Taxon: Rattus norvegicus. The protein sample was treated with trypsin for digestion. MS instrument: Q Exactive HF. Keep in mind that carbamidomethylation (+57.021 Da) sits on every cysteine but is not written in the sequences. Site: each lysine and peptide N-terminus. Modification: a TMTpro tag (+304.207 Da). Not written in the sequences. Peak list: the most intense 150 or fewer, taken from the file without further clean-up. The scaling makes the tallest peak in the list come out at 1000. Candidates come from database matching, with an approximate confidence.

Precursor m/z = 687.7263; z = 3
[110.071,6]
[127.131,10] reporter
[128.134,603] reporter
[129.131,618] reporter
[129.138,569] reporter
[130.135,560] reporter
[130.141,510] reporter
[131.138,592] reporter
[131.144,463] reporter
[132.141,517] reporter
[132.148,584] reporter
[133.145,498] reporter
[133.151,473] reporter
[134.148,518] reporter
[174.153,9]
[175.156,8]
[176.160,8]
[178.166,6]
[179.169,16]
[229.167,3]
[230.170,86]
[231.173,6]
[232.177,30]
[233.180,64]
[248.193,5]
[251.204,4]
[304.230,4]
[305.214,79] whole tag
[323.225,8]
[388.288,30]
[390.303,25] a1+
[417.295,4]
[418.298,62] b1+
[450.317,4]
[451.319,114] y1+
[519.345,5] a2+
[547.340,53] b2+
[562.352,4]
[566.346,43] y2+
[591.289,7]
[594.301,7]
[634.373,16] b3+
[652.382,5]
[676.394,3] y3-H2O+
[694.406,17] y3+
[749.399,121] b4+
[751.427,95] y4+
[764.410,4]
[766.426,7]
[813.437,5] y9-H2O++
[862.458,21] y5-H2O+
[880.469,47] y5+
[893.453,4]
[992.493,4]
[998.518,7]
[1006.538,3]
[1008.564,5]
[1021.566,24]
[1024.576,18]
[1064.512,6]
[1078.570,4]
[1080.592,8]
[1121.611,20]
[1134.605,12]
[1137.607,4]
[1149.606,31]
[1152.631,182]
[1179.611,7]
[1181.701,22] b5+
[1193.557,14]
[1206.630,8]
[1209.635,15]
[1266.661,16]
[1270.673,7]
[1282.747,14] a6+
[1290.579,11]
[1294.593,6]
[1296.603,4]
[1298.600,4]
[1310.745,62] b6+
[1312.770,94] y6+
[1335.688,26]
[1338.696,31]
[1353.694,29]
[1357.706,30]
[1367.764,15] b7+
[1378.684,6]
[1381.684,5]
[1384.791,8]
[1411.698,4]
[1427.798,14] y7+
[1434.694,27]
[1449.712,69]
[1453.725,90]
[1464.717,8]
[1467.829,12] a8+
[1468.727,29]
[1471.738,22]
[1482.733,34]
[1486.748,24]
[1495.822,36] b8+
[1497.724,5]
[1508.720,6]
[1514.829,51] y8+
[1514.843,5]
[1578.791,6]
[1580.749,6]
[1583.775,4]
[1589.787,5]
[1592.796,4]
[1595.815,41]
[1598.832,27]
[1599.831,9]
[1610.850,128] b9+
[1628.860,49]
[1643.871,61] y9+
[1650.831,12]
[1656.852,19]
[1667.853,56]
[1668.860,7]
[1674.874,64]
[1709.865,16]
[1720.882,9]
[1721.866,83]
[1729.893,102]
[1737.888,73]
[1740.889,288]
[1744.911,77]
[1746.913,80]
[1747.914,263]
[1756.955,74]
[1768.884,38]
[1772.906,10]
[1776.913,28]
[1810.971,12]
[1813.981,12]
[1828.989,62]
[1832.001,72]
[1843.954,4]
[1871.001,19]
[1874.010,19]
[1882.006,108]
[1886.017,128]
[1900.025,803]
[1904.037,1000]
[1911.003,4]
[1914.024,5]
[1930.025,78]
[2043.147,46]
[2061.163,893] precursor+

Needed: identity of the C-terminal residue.
Lysine, K.

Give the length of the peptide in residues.
A total of 10 residues.

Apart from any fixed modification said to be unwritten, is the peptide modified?
Modifications to report: none.

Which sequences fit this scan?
{"LESDKEGQDK": 0.99}

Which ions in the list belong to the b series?
b1, b2, b3, b4, b5, b6, b7, b8 and b9.

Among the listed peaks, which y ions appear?
y1, y2, y3, y4, y5, y6, y7, y8 and y9.

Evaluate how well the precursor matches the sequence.
The m/z calculates to 687.7263, so the error is 0.0 ppm.

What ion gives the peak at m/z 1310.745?
m/z 1310.745 represents b6+, namely the first 6 residues (LESDKE), charge 1+.